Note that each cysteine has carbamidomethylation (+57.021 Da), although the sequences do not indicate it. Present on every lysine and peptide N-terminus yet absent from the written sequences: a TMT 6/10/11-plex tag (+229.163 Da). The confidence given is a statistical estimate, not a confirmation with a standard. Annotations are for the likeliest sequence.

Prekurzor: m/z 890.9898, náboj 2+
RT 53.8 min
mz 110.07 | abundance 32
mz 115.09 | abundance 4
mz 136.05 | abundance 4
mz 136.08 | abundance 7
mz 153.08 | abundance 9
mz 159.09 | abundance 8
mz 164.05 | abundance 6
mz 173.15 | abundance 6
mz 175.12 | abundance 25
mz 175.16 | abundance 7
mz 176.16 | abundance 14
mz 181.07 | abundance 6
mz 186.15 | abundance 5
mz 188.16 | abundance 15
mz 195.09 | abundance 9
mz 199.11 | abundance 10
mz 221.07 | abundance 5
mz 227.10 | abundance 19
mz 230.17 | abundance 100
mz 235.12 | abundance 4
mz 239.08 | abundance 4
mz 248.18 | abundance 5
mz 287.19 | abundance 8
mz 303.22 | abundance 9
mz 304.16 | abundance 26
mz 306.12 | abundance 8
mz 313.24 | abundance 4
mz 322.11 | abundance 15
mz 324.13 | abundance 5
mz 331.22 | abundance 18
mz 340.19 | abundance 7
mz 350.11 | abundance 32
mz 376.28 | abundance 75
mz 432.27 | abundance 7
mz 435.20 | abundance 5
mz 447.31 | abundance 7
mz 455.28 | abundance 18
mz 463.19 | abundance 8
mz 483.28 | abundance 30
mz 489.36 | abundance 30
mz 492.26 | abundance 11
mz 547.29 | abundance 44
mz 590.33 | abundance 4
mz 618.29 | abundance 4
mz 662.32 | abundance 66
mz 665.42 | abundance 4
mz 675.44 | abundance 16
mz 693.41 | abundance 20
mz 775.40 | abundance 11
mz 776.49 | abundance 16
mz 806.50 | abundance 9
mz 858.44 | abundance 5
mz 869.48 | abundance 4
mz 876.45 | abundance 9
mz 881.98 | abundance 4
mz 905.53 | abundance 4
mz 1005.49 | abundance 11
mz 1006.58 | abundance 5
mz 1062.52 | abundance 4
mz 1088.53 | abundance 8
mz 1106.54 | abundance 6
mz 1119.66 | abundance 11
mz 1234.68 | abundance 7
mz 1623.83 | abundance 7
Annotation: imm. W 159.09 | intact tag 230.17 | a(1) 303.22 | b(1) 331.22 | y(1) 376.28 | b(2) 432.27 | y(2) 489.36 | b(3) 547.29 | b(4) 662.32 | y(3) 675.44 | b(5) 775.40 | y(4) 776.49 | b(6)-H2O 858.44 | b(6) 876.45 | p-H2O²⁺ 881.98 | y(5) 905.53 | b(7) 1005.49 | y(6) 1006.58 | b(8)-H2O 1088.53 | b(8) 1106.54 | y(7) 1119.66 | y(8) 1234.68
Possible peptides:
  TTDDLTETWLK: 99%
Chemical formula: C74[13C]8H131N15[15N]2O26 | Theoretical neutral mass: 1779.9660 Da | Protein: Glia maturation factor gamma (Gmfg, Q9ERL7) | Location: 125-135 | Observed mass: 1779.965 Da

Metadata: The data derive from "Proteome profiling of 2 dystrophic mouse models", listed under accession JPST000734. Biological source: Mus musculus. Sample details: strain: C57BL/6 background; material: tibialis anterior muscle; health: mixed: healthy and Duchenne muscular dystrophy models; time: 16 weeks of age; multiplexed genotypes: wild type, mdx, mdx52 (3 mice each); fraction: IEF fraction 16. The enzyme used for digestion was trypsin. For these measurements the instrument was Q Exactive and fragmentation was done by HCD.